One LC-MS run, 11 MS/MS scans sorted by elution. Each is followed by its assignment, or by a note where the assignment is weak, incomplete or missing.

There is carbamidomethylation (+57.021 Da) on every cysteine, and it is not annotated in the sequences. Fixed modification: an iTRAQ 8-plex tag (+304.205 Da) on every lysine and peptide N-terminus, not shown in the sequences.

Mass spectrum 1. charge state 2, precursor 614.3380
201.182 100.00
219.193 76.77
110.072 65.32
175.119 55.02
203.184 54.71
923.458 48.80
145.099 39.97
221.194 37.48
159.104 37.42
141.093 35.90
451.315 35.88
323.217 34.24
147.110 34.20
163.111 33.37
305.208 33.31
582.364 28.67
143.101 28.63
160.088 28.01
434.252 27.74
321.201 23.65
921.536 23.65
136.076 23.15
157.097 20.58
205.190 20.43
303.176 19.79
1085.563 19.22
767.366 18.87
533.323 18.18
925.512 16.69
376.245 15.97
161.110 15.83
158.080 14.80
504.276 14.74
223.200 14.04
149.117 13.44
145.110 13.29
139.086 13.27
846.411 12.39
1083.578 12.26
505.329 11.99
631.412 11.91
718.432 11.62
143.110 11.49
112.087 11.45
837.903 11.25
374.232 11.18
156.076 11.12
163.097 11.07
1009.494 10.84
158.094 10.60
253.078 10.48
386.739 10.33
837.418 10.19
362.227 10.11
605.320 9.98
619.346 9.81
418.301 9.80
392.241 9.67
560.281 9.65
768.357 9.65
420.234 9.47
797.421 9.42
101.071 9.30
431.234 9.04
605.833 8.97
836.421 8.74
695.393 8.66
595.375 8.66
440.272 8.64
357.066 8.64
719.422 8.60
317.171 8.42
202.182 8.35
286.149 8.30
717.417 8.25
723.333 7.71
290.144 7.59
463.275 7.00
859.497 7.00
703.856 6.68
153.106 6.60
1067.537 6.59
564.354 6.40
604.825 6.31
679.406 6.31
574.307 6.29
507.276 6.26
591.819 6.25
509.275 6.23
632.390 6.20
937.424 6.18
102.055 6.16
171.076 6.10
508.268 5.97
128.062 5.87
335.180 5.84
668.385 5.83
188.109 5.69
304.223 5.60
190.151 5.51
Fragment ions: immonium Q 101.071; immonium E 102.055; immonium R-NH3 112.087; immonium Y 136.076; y1-NH3 158.094; y1 175.119; y2-NH3 286.149; y2 303.176; b1 392.241; y3 431.234; b2 505.329; y4 560.281; prec-H2O++ 605.320; prec-NH3++ 605.833; b3 668.385; y5 723.333; b4 797.421; y6 836.421; b5 925.512
Rank 1: SLYEQQR
Conf.: 0.85
Other contenders: none in contention
Theoretical neutral mass: 1226.6562 Da
Error: +4.3 ppm
Cleavages seen: 6 of 6

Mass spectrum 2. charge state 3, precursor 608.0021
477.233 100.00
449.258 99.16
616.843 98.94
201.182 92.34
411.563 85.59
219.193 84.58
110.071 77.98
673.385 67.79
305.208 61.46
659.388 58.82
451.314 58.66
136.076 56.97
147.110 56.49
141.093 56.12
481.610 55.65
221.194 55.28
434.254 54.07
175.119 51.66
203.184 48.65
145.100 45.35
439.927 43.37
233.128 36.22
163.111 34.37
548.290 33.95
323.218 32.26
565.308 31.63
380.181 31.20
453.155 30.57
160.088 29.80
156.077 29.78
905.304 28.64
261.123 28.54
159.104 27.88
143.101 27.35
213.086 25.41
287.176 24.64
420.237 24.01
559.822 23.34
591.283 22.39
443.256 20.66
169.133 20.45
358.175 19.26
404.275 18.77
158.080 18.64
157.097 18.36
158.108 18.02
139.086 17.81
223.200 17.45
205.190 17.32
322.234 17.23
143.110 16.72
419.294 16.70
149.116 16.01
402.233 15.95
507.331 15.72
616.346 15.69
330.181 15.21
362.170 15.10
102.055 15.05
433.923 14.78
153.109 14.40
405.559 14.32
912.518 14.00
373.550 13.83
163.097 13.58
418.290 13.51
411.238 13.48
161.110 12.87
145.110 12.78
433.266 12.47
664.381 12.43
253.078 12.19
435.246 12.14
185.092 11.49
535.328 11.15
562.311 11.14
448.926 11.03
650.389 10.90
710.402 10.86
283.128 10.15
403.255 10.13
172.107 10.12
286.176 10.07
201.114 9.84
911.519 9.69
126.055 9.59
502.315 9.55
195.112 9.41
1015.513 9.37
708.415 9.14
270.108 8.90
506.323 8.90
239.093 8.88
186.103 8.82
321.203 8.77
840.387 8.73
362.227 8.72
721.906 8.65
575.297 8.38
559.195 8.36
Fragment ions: y1-H2O 102.055; immonium H 110.071; immonium Y 136.076; y2 283.128; int(PPY) 358.175; y3-H2O 362.170; y3 380.181; b1 434.254; y4 477.233; b3++ 502.315; b4++ 559.822; b5++ 616.843; b6-H2O++ 664.381; b6++ 673.385; b7++ 721.906
Rank 1: EHKDNLPPYT
Conf.: 0.99
Other contenders: none in contention
Theoretical neutral mass: 1820.9882 Da
Error: -2.1 ppm
Cleavages seen: 7 of 9

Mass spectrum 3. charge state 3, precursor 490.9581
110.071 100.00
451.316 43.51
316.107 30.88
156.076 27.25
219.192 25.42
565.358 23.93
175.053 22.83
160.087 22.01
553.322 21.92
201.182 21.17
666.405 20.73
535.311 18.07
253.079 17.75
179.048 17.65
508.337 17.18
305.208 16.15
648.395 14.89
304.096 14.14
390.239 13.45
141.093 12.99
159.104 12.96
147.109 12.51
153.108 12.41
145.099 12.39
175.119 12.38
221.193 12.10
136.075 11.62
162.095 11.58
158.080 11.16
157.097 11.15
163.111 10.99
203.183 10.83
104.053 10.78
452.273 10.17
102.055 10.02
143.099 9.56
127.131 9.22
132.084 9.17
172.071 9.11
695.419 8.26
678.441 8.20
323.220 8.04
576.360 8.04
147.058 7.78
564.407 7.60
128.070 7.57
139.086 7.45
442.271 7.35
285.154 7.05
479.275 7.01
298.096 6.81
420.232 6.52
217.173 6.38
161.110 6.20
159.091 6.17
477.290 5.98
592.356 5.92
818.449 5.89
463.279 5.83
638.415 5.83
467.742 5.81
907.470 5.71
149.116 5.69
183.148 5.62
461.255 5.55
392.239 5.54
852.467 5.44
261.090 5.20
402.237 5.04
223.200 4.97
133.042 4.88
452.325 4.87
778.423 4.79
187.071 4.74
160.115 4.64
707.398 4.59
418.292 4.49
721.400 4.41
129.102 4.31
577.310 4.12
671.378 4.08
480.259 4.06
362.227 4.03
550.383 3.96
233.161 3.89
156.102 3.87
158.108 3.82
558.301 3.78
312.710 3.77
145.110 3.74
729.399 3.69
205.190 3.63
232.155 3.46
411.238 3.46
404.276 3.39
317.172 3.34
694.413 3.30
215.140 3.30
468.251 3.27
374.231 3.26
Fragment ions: immonium E 102.055; b1 392.239; y1 451.316; b2 479.275; y2 564.407; b3 592.356; b4 721.400; b5 778.423; b6 907.470
Rank 1: SSLEGELK
Conf.: 0.90
Other contenders: none in contention
Theoretical neutral mass: 1469.8551 Da
Error: -1.8 ppm
Cleavages seen: 7 of 7

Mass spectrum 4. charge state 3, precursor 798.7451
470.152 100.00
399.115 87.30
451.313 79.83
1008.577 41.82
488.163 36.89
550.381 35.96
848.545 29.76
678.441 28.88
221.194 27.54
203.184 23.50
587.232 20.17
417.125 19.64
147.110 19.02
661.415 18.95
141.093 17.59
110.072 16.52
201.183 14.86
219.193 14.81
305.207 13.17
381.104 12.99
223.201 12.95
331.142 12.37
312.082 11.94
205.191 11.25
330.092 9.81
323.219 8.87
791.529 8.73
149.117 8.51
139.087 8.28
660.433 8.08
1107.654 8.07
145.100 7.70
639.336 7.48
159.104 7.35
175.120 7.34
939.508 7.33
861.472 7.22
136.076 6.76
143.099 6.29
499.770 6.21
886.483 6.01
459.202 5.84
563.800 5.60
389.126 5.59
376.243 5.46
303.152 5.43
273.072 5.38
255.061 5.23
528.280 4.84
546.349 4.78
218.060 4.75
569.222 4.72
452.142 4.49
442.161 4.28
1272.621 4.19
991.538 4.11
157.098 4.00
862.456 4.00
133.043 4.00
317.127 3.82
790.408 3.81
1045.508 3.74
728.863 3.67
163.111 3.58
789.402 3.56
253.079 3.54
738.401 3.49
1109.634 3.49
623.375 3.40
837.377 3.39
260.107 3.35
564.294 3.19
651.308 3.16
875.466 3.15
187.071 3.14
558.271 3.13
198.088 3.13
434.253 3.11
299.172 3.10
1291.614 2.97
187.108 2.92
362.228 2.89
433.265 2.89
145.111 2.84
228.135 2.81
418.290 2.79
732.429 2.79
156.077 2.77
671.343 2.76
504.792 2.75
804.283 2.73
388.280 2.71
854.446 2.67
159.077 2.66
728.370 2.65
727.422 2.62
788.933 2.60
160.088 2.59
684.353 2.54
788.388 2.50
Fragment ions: immonium H 110.072; b1 376.243; b2 433.265; y1 451.313; b6++ 499.770; b7++ 528.280; b3 546.349; b8++ 563.800; b10++ 671.343; y3 727.422; b11++ 728.370; b4 732.429; b5 861.472; y5 939.508
Rank 1: AGIWEHGASQNPDEFK
Conf.: 0.90
Other contenders: none in contention
Theoretical neutral mass: 2393.2225 Da
Error: -3.8 ppm
Cleavages seen: 12 of 15

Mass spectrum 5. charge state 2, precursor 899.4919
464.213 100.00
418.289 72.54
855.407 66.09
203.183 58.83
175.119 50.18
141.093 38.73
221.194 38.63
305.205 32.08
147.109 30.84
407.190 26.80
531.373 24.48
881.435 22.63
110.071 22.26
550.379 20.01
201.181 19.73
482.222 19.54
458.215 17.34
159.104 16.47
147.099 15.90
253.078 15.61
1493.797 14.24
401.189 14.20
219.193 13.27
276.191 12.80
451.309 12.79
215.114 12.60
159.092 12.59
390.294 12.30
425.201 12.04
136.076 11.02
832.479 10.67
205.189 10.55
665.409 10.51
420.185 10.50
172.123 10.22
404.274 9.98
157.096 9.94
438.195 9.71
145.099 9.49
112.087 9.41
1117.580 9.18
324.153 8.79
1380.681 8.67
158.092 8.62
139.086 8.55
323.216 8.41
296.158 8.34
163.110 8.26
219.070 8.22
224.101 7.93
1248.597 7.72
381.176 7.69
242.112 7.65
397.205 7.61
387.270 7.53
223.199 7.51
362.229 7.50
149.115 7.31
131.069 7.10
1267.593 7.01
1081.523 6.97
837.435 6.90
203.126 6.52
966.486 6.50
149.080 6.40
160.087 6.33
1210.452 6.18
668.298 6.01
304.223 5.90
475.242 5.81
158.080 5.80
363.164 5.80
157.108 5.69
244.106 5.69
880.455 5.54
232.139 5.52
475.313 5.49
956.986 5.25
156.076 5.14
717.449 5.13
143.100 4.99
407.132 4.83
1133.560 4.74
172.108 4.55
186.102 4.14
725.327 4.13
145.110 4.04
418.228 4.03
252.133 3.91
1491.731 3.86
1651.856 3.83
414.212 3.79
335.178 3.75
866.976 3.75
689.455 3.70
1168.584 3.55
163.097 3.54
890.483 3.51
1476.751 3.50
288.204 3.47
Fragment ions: immonium W 159.092; a1 390.294; b1 418.289; y6-NH3++ 475.242; b2 531.373; y2 550.379; y3 665.409; a3 689.455; b3 717.449; b4 832.479; y5 837.435; prec-H2O++ 890.483; y6 966.486; y7 1081.523; b7 1133.560; b8 1248.597; y8 1267.593; y9 1380.681
Rank 1: ILWDEGDDKV
Conf.: 0.99
Other contenders: none in contention
Theoretical neutral mass: 1796.9770 Da
Error: -4.3 ppm
Cleavages seen: 7 of 9

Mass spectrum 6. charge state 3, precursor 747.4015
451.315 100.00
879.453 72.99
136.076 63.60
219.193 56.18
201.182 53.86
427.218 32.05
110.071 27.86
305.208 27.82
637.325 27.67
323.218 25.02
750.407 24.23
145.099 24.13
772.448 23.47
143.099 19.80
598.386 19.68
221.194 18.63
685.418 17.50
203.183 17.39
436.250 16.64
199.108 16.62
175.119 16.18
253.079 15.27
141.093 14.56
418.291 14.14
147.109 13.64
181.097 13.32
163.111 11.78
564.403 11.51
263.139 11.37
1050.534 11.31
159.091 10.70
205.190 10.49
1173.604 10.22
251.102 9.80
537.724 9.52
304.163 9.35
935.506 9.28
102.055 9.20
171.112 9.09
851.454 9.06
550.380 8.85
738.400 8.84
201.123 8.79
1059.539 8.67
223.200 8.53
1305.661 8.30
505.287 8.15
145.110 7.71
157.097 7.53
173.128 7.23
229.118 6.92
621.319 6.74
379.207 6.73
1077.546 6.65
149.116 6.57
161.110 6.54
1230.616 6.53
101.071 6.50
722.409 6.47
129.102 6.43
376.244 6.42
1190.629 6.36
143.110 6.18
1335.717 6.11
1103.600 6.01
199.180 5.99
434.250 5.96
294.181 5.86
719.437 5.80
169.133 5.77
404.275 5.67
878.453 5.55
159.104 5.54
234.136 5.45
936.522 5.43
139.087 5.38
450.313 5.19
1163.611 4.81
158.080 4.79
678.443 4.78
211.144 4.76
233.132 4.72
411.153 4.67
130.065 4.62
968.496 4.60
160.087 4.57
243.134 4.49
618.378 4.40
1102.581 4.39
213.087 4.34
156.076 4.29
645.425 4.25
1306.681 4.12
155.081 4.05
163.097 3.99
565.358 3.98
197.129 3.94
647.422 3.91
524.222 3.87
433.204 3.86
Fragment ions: immonium E 102.055; immonium Y 136.076; whole tag 305.208; int(PTID) 427.218; b1 436.250; y1 451.315; y2 598.386; b3 637.325; y3 685.418; a4 722.409; b4 750.407; y4 772.448; a5 851.454; b5 879.453; y5 935.506; y6 1050.534; b7-H2O 1059.539; b7 1077.546; y7 1163.611; b8-NH3 1173.604; b8 1190.629; b9 1305.661
Rank 1: MSNLEPTIDYSSFK
Conf.: 0.99
Other contenders: none in contention
Theoretical neutral mass: 2239.1656 Da
Error: +7.6 ppm
Cleavages seen: 11 of 13

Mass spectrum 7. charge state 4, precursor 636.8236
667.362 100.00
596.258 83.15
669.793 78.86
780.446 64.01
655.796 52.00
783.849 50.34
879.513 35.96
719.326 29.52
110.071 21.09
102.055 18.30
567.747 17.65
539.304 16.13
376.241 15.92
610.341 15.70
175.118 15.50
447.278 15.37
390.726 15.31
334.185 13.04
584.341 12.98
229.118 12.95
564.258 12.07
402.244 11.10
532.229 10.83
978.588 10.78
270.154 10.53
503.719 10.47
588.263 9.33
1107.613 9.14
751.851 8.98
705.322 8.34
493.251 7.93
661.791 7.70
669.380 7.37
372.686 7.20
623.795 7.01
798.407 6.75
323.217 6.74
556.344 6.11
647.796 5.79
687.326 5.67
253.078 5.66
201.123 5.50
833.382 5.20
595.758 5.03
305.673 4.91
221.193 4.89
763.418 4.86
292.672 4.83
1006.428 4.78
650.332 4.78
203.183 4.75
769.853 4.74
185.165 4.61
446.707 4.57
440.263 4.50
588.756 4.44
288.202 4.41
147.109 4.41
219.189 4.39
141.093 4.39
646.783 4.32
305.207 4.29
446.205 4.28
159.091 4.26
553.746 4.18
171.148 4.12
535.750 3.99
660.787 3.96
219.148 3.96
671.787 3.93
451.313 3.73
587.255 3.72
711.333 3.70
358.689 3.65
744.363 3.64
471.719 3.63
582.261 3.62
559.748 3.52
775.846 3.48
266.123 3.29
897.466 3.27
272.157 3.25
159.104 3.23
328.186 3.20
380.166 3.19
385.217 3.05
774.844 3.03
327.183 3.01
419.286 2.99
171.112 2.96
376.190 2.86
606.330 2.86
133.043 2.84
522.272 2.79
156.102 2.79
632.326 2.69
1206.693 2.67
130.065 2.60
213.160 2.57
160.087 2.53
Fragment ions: none made
Rank 1: no peptide assigned

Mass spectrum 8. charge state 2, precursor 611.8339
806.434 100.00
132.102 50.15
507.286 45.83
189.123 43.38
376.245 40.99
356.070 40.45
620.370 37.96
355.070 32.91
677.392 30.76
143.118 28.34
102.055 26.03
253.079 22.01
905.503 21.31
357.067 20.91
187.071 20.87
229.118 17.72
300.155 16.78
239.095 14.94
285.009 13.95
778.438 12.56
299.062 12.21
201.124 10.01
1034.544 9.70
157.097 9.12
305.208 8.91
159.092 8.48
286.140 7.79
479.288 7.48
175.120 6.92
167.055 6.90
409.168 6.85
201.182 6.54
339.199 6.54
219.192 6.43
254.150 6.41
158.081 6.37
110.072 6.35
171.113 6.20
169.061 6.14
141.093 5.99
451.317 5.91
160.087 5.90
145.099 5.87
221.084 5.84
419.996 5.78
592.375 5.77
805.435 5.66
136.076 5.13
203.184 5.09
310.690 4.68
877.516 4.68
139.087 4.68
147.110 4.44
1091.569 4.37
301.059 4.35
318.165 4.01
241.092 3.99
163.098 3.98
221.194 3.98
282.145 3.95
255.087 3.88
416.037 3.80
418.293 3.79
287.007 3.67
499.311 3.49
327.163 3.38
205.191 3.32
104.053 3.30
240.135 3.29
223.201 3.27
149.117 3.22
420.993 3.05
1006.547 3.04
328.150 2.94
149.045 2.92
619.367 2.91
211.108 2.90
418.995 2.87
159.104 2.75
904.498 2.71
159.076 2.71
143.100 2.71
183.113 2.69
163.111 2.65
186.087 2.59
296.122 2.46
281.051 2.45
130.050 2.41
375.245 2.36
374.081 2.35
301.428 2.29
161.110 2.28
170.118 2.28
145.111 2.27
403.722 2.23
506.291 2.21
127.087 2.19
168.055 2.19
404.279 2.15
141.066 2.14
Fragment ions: immonium E 102.055; immonium M 104.053; y1 132.102; int(GE-CO) 159.076; int(GE-H2O) 169.061; y2-H2O 171.113; int(GE) 187.071; y2 189.123; int(EV-CO) 201.124; int(EV-H2O) 211.108; int(EV) 229.118; int(GEV) 286.140; y3-H2O 300.155; y3 318.165; b1 376.245; a2 479.288; b2 507.286; a3 592.375; b3 620.370; b4 677.392; a5 778.438; b5 806.434; b6 905.503; a7 1006.547; b7 1034.544; b8 1091.569
Rank 1: AMLGEVEGL
Conf.: 0.99
Other contenders: none in contention
Theoretical neutral mass: 1221.6582 Da
Error: -4.0 ppm
Cleavages seen: 8 of 8

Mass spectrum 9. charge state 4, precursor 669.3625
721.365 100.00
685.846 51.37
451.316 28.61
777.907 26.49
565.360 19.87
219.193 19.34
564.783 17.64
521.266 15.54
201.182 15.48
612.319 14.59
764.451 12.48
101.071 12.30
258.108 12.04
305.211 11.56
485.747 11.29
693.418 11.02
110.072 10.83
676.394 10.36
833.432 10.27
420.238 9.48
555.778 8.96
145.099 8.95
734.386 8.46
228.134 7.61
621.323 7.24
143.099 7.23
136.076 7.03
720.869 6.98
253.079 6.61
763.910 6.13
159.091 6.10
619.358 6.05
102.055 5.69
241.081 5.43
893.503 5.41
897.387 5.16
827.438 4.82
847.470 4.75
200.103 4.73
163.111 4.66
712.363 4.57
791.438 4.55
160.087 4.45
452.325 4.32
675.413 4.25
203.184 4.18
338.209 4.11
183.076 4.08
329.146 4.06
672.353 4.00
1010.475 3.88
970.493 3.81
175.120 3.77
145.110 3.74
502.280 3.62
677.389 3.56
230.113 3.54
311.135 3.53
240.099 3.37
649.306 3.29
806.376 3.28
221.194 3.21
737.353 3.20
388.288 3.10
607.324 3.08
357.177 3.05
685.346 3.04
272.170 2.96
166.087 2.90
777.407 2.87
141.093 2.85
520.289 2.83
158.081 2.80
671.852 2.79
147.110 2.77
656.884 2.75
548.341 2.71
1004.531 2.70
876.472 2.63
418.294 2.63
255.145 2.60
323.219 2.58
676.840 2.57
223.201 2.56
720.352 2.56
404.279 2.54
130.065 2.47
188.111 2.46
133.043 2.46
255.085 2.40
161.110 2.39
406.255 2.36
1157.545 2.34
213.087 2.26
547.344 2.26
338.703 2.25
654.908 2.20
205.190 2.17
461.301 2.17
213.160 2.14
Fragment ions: immonium Q 101.071; immonium E 102.055; immonium H 110.072; int(AQ) 200.103; int(LV) 213.160; int(VQ) 228.134; int(QE-CO) 230.113; int(QE-H2O) 240.099; int(QE) 258.108; whole tag 305.211; int(QEA-H2O) 311.135; int(QEA) 329.146; y3-NH3++ 338.703; int(VQE) 357.177; b1 420.238; y1 451.316; b6++ 485.747; y6-H2O++ 502.280; b7++ 521.266; y2-NH3 548.341; b8-H2O++ 555.778; b8++ 564.783; y2 565.360; b9-H2O++ 612.319; b9++ 621.323; b3 649.306; y3-H2O 675.413; y3-NH3 676.394; b10-H2O++ 676.840; b10++ 685.846; y3 693.418; b11-H2O++ 712.363; b4 720.352; b11++ 721.365; y4 764.451; b12++ 777.907; b13++ 827.438; b5 833.432; y5-NH3 876.472; y5 893.503; b6 970.493; y6-NH3 1004.531
Rank 1: N[+0.9840]NDALHASLEALVQEAQNK
Conf.: 0.95
Other contenders: none in contention
Theoretical neutral mass: 2673.4183 Da
Error: +1.0 ppm
Cleavages seen: 17 of 18

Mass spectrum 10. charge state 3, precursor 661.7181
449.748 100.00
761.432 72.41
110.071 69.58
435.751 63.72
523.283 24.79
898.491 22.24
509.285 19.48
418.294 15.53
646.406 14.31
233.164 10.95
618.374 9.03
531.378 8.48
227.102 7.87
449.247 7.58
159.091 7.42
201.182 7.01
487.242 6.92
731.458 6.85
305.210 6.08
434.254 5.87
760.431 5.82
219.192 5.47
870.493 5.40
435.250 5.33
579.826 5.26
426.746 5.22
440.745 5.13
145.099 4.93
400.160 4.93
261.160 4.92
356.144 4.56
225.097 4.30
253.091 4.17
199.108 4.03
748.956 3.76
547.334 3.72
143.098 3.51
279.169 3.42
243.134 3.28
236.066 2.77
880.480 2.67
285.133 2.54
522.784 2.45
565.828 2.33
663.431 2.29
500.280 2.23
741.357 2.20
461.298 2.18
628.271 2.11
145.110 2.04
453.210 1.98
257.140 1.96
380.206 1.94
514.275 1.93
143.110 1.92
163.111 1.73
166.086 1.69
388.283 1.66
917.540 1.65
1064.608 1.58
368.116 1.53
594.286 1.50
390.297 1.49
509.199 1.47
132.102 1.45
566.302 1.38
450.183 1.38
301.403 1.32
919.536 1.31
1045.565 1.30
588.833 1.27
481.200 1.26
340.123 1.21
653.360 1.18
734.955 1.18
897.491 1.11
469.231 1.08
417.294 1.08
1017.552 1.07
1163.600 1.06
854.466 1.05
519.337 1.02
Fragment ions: y1 132.102; immonium W 159.091; y2-H2O 243.134; whole tag 305.210; b1 434.254; y4-H2O 469.231; y4 487.242; b2 547.334; b3 618.374; b4 731.458; b7++ 748.956; b5 917.540; y5 919.536; b6 1064.608
Rank 1: EIALWFKPEEL
Conf.: 0.90
Other contenders: none in contention
Theoretical neutral mass: 1982.1338 Da
Error: -0.7 ppm
Cleavages seen: 8 of 10

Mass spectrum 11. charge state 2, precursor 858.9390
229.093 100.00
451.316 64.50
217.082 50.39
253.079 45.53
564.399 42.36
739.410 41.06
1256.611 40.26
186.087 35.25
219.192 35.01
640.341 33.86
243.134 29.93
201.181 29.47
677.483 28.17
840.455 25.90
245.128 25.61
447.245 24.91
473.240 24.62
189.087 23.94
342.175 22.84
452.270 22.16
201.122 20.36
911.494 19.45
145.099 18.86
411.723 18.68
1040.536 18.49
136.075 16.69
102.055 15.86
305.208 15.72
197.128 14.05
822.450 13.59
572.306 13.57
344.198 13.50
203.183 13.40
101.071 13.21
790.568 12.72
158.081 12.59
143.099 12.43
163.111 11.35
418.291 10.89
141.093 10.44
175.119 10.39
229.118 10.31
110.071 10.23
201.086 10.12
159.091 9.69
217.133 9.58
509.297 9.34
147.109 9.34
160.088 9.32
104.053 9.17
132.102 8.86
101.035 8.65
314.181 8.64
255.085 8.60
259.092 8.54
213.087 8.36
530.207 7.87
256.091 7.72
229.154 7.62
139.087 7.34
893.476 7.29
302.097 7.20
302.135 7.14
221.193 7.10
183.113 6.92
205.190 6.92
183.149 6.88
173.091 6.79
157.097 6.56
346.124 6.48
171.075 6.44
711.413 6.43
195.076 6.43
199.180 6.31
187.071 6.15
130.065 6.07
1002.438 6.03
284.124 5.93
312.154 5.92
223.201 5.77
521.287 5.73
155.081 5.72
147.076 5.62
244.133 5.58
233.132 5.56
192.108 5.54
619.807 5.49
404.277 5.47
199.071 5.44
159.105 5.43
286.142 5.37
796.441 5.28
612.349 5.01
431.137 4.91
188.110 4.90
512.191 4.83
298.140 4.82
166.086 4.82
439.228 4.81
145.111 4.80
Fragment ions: immonium E 102.055; immonium M 104.053; y1 132.102; y2-H2O 243.134; b2 509.297; a3 612.349; b3 640.341; a4 711.413; b4 739.410; b5-H2O 822.450; b5 840.455; b6-H2O 893.476; b6 911.494; b7 1040.536; b9 1256.611
Rank 1: FGMVTAETDISEL
Conf.: 0.99
Other contenders: none in contention
Theoretical neutral mass: 1715.8595 Da
Error: +2.3 ppm
Cleavages seen: 8 of 12

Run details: The sample material stems from Penaeus vannamei. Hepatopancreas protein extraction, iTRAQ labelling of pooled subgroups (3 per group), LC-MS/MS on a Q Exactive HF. Conditions of this sample: material: hepatopancreas; treatment: white spot syndrome virus infection; time: 12 h post infection. The protease used was trypsin. The experiment used Q Exactive HF as its mass spectrometer.